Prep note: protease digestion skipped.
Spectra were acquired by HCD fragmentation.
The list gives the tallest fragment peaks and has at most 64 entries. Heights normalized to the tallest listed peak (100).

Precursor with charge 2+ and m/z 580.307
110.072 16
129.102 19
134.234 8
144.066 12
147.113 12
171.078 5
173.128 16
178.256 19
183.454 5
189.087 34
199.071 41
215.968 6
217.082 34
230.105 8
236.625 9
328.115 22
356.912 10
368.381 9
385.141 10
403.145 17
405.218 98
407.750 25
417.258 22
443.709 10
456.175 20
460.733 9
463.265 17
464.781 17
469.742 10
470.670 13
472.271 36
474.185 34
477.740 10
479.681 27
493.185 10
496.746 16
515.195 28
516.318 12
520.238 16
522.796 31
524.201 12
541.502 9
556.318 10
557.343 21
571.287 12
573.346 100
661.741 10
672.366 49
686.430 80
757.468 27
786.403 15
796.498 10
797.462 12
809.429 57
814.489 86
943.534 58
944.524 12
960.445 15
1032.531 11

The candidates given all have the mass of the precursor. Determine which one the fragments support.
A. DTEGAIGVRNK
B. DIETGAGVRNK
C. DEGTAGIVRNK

A fits best. The b and y ions that match come to 14 for A, 5 for B and 8 for C.

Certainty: 0.99
Annotation:
| m/z | ion |
|---|---|
| 129.102 | y1-H2O |
| 147.113 | y1 |
| 189.087 | a2 |
| 199.071 | b2-H2O |
| 217.082 | b2 |
| 328.115 | b3-H2O |
| 385.141 | b4-H2O |
| 403.145 | b4 |
| 407.750 | y8^2 |
| 417.258 | y3 |
| 456.175 | b5-H2O |
| 463.265 | y9-H2O^2 |
| 472.271 | y9^2 |
| 474.185 | b5 |
| 516.318 | y4 |
| 522.796 | y10^2 |
| 556.318 | y5-NH3 |
| 573.346 | y5 |
| 686.430 | y6 |
| 757.468 | y7 |
| 797.462 | y8-NH3 |
| 814.489 | y8 |
| 943.534 | y9 |